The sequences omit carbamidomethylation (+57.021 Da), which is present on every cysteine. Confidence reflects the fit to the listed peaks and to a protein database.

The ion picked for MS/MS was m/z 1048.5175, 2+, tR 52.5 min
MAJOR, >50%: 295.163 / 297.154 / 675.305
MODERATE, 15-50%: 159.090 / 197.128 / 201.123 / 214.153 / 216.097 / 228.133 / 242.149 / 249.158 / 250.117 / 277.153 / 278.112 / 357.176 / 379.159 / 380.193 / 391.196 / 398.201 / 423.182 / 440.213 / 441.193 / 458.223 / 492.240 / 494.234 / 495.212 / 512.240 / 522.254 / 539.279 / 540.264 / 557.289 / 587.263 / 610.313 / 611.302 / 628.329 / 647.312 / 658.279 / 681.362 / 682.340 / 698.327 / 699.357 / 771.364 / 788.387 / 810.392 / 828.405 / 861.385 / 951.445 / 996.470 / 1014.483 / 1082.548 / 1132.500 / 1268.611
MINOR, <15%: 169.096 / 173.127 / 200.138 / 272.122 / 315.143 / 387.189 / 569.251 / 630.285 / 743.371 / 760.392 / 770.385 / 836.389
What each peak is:
y2 +YL: 295.163
y9: 1082.548
y10 +W: 1268.611
b2 +QI: 242.149
b3 +D: 357.176
b4 +T: 458.223
b5 +V: 557.289
b6 +A: 628.329
b7 +A: 699.357
b8 +E: 828.405
b9 +W: 1014.483
y2-H2O: 277.153
b4-H2O: 440.213
b4-NH3: 441.193
b5-H2O: 539.279
b5-NH3: 540.264
b6-H2O: 610.313
b6-NH3: 611.302
b7-H2O: 681.362
b7-NH3: 682.340
b8-H2O: 810.392
b9-H2O: 996.470
a2: 214.153
internal PA: 169.096
internal TV-CO: 173.127
internal TV: 201.123
internal TN: 216.097
internal NY-CO: 250.117
internal AAE: 272.122
internal NY: 278.112
internal PAQ: 297.154
internal TNY: 379.159
internal NYL: 391.196
internal PAQT: 398.201
internal TNYL: 492.240
internal PAQTN: 512.240
internal PAQTNY: 675.305
W immonium: 159.090
Candidate: QIDTVAAEWPAQTNYLYL 99%
Modifications: none
Chemical formula: C97H142N22O30
Intensity explained: 68%
Backbone bonds with an ion: 9 of 17
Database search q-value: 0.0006
Protein match: Multifunctional protein CAD (CAD, P27708)
Protein positions: 902-919
Measured neutral mass: 2095.020 Da
Order not shown by the fragments: Q1-I2, P10-L16, Y17-L18

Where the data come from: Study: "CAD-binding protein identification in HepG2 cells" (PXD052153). Organism(s): Homo sapiens. Peptides were produced with trypsin as the protease. Spectra were acquired by HCD fragmentation; the instrument was Q Exactive.